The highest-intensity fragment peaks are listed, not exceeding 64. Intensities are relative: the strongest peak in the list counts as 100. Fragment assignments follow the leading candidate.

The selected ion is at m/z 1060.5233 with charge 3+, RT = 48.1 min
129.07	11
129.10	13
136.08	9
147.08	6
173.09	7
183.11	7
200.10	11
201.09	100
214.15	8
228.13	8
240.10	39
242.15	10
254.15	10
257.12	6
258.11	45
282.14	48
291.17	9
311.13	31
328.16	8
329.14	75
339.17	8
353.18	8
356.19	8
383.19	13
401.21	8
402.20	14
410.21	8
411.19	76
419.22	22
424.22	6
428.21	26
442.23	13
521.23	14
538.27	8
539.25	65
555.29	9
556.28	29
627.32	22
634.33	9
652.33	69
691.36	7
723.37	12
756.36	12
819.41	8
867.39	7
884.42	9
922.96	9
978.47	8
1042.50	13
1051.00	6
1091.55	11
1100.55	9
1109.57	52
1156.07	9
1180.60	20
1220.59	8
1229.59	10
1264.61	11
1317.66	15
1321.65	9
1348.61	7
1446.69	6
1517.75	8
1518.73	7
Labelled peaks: 291.17 is y3 | 419.22 is y4 | 556.28 is y5 | 627.32 is y6 | 756.36 is y7 | 884.42 is y8 | 1109.57 is y10 | 555.29 is y10²⁺ | 1180.60 is y11 | 1317.66 is y12 | 1517.75 is y14 | 922.96 is y17²⁺ | 1051.00 is y19²⁺ | 1100.55 is y20²⁺ | 1264.61 is y23²⁺ | 282.14 is b3 | 411.19 is b4 | 539.25 is b5 | 652.33 is b6 | 723.37 is b7 | 129.10 is y1-H2O | 401.21 is y4-H2O | 402.20 is y4-NH3 | 538.27 is y5-H2O | 867.39 is y8-NH3 | 1091.55 is y10-H2O | 978.47 is y18-NH3²⁺ | 1042.50 is y19-NH3²⁺ | 1156.07 is y21-NH3²⁺ | 1220.59 is y22-NH3²⁺ | 521.23 is b5-H2O | 634.33 is b6-H2O | 183.11 is a2 | 254.15 is a3 | 383.19 is a4 | 173.09 is internal-AE-CO | 200.10 is internal-QA | 201.09 is internal-AE | 214.15 is internal-QL-CO | 228.13 is internal-QV | 240.10 is internal-EQ-H2O | 242.15 is internal-QL | 257.12 is internal-QQ | 258.11 is internal-EQ | 311.13 is internal-AEQ-H2O | 328.16 is internal-QQA | 329.14 is internal-AEQ | 356.19 is internal-QVQ | 428.21 is internal-VAEQ | 442.23 is internal-AEQL
Sequence: (pyro)-QVAEQLAEQVQQAQQAEHAPKQEAHQGSK
Match probability: 99%
Monoisotopic mass: 3178.5392 Da | Mass error: +2.8 ppm | Explained intensity: 90% | Backbone bonds with an ion: 18 of 28 | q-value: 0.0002 | Measured neutral mass: 3178.548 Da | Residues the ladder does not order: Q1-A3, E8-Q9, A13-Q15, A16-E17, P20-K21, G27-K29

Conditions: Trypsin shaving of the conidial surface of four Aspergillus species (A. fumigatus, A. fischeri, A. oerlinghausenensis, A. lentulus) in resting and swollen (4 h germinated) conidia. The aim is to find surface proteins unique to A. fumigatus. Three biological replicates per species. Experimental condition: material: conidial surface peptides (trypsin shaving); medium: potato dextrose agar. Protease used: trypsin. Acquired on Q Exactive HF.